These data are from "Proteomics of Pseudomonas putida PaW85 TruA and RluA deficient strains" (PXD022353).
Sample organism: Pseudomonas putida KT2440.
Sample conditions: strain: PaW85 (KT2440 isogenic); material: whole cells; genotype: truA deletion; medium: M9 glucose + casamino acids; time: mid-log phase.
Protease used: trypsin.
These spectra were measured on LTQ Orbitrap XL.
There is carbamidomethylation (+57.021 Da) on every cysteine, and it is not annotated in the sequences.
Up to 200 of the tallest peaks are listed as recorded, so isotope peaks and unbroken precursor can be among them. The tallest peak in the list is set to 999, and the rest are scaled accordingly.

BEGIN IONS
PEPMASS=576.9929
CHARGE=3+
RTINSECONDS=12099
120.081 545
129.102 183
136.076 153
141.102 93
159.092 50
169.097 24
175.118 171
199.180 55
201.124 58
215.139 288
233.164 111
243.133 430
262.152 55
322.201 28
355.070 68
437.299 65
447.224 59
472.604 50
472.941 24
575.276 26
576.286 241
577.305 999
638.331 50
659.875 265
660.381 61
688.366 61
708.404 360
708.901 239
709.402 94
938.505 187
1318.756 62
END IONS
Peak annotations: 175.118: y1; 575.276: y5; 688.366: y6; 938.505: y8; 1318.756: y12; 659.875: y12 2+; 708.404: y13 2+; 472.604: y13 3+; 243.133: b2; 215.139: a2; 141.102: int AP-CO; 169.097: int AP; 472.941: y13 3+ isotope; 660.381: y12 2+ isotope; 708.901: y13 2+ isotope; 709.402: y13 2+ 2nd isotope
Call: LEAPPLAVHLIAEAER (highly likely, 90%)
Modifications: none
Precursor mass error: -0.1 ppm
Backbone bonds with an ion: 7 of 15
From protein: Glutathione hydrolase proenzyme (PP_3535, Q88H30)
Taxon: Pseudomonas putida
Measured neutral mass: 1727.957 Da